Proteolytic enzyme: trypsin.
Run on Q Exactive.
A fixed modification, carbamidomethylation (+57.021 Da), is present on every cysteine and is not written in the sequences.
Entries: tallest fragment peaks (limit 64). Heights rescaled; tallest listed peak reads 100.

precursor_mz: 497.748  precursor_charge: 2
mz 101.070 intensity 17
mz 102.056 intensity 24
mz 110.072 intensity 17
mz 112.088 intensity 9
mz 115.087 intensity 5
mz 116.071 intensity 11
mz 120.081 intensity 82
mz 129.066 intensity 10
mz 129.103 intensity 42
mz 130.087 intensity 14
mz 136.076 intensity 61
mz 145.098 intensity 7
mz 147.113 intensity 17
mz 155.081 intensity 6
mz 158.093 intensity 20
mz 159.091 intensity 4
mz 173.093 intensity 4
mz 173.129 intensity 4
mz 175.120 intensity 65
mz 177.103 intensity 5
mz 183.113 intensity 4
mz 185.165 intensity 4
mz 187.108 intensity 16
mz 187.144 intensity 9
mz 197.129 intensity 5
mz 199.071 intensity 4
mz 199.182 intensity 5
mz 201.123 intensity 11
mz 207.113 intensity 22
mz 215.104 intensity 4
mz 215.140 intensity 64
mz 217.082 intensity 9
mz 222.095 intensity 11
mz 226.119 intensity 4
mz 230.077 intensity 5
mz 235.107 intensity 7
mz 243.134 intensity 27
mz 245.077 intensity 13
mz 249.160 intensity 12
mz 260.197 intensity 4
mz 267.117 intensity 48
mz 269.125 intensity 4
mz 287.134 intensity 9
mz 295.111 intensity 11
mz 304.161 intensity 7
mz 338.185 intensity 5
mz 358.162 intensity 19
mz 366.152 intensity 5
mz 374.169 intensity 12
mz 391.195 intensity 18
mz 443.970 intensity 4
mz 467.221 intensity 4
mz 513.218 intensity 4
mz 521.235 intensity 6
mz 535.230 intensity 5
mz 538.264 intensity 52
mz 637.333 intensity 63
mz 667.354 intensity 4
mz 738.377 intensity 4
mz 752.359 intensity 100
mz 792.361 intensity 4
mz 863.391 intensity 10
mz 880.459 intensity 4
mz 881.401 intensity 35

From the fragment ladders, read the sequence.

The neutral mass of the precursor (m/z 497.748, 2+) is 993.481 Da.

y series, read from the C-terminus, starting from water plus a proton (19.018):
y1 175.120: +156.102 = R
y2 304.161: +129.041 = E
y3 391.195: +87.034 = S
y4 538.264: +147.069 = F
y5 637.333: +99.069 = V
y6 752.359: +115.026 = D
y7 881.401: +129.042 = E
End of the y ladder to MH+: 113.09 = L/I

The b-ion series, read from the N-terminus, with a start of 1.007 (one proton):
b2 243.134: +242.127 = a gap (could be E + L/I, or K + N, in either order)
b3 358.162: +115.028 = D

The spectrum matches IEDVFSER, whose calculated mass is 993.477 Da. The mass differences alone cannot distinguish L from I.

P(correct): 99%
Annotation: 102.056 = Imm-E, 112.088 = Imm-R-NH3, 120.081 = Imm-F, 158.093 = y1-NH3+, 175.120 = y1+, 187.108 = int DV-CO, 199.071 = int SE-H2O, 207.113 = int FS-CO, 215.104 = int DV, 215.140 = a2+, 217.082 = int SE, 235.107 = int FS, 243.134 = b2+, 245.077 = int ED, 287.134 = y2-NH3+, 304.161 = y2+, 358.162 = b3+, 374.169 = y3-NH3+, 391.195 = y3+, 521.235 = y4-NH3+, 538.264 = y4+, 637.333 = y5+, 752.359 = y6+, 863.391 = y7-H2O+, 881.401 = y7+